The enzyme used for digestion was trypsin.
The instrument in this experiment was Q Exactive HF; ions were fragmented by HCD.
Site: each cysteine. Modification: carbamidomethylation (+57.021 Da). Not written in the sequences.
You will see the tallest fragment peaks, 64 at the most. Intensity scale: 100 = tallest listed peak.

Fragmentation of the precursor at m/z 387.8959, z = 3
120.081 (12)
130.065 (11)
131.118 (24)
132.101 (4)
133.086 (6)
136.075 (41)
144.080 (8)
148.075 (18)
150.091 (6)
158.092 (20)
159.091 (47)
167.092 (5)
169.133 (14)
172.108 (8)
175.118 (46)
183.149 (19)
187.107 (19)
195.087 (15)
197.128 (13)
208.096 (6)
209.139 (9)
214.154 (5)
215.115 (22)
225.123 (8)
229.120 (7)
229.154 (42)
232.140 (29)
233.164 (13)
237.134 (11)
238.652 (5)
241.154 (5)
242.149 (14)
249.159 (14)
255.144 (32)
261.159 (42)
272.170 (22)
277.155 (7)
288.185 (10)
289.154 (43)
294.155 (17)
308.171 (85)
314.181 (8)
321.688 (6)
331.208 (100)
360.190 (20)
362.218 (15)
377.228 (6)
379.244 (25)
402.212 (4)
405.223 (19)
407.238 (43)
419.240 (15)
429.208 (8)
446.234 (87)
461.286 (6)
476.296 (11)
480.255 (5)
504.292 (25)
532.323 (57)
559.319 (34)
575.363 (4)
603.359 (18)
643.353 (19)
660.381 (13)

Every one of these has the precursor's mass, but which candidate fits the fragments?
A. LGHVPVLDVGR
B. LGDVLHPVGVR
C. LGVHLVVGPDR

Answer: A
Tally of matched b and y ions: 9 for A, 2 for B and 3 for C.

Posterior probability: 99%
Peak labels:
175.118: y1+ +R
232.140: y2+ +G
331.208: y3+ +V
446.234: y4+ +D
559.319: y5+ +L
308.171: b3+ +LGH
407.238: b4+ +V
504.292: b5+ +P
603.359: b6+ +V
158.092: y1-NH3+
215.115: y2-NH3+
314.181: y3-NH3+
429.208: y4-NH3+
419.240: y8-NH3++
379.244: a4+
476.296: a5+
575.363: a6+
167.092: GH-CO internal
169.133: VP-CO internal
195.087: GH internal
197.128: VP internal
209.139: HV-CO internal
229.120: LD internal
237.134: HV internal
294.155: GHV internal